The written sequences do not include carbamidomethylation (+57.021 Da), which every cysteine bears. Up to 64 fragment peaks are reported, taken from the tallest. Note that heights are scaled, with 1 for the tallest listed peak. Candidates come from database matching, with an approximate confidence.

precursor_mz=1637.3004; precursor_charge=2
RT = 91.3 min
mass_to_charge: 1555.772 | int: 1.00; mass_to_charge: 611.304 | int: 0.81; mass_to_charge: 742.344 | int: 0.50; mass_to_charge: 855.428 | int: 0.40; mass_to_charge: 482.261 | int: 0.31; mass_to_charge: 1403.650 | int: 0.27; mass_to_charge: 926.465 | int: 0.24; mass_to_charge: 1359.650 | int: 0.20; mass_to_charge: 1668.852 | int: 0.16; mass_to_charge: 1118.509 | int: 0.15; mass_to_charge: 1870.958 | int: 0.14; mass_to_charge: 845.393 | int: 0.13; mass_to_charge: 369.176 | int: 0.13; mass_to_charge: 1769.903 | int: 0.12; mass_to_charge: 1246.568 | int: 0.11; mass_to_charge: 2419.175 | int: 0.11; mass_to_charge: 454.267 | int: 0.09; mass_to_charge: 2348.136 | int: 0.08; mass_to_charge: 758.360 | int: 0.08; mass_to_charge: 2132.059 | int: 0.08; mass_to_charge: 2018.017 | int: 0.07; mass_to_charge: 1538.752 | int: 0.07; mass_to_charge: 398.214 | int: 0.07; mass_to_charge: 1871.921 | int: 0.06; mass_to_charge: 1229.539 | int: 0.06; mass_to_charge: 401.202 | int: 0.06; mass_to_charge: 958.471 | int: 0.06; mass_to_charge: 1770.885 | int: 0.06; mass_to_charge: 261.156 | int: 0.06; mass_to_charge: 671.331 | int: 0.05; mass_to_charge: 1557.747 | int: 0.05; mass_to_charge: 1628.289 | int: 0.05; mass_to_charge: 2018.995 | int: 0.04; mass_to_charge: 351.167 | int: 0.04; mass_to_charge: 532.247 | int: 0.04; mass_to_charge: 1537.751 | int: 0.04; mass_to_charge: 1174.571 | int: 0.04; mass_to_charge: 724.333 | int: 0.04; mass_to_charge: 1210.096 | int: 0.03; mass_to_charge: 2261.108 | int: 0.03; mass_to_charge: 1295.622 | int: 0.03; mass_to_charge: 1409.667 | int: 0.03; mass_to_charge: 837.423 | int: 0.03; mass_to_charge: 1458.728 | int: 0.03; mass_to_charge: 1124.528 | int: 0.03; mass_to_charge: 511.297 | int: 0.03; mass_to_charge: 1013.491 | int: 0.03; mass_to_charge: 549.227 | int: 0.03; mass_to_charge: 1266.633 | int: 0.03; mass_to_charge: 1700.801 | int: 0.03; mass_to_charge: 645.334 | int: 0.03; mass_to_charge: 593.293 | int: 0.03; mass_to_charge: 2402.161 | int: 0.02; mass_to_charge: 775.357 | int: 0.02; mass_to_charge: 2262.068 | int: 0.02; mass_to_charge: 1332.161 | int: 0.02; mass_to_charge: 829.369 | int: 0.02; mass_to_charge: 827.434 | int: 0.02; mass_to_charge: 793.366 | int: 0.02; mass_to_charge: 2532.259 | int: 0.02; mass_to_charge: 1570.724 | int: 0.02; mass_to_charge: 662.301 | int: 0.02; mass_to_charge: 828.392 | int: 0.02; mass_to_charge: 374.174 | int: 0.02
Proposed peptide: (pyro)-QVTGLEMIASENFTTLPVLQCLSSCLHNK
Confidence in the match: near certain
Modifications: cyclisation to pyroglutamate on the N-terminus
Backbone bonds with an ion: 24 of 28
From protein: Serine hydroxymethyltransferase (PSYICH_LOCUS1901, A0A9P0CFD9)
Organism: Psylliodes chrysocephalus
Stretches of unproven order: Q1-G4, N28-K29
Assignments:
- y13, 1555.772
- b6, 611.304
- b7, 742.344
- b8, 855.428
- b5, 482.261
- b13, 1403.650
- b9, 926.465
- y11, 1359.650
- y14, 1668.852
- y9, 1118.509
- y16, 1870.958
- y7, 845.393
- b4, 369.176
- y15, 1769.903
- y10, 1246.568
- y21, 2419.175
- a5, 454.267
- y20, 2348.136
- y6, 758.360
- y18, 2132.059
- y17, 2018.017
- y13-NH3, 1538.752
- y3, 398.214
- y10-NH3, 1229.539
- int(TGLE), 401.202
- y8, 958.471
- y2, 261.156
- y5, 671.331
- p-H2O²⁺, 1628.289
- b4-H2O, 351.167
- y13-H2O, 1537.751
- y20²⁺, 1174.571
- b7-H2O, 724.333
- y21²⁺, 1210.096
- y19, 2261.108
- b8-H2O, 837.423
- y12, 1458.728
- b11-H2O, 1124.528
- y4, 511.297
- b10, 1013.491
- y22²⁺, 1266.633
- b6-H2O, 593.293
- y21-NH3, 2402.161
- y23²⁺, 1332.161
- a8, 827.434
- y22, 2532.259
- int(LEM), 374.174

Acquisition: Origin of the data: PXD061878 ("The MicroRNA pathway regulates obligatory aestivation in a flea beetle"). Sample source (organism): Psylliodes chrysocephalus. Sample details: material: whole body, adult females (pool of 4). Enzyme used for proteolysis: trypsin. How were the spectra acquired? On Q Exactive, using HCD.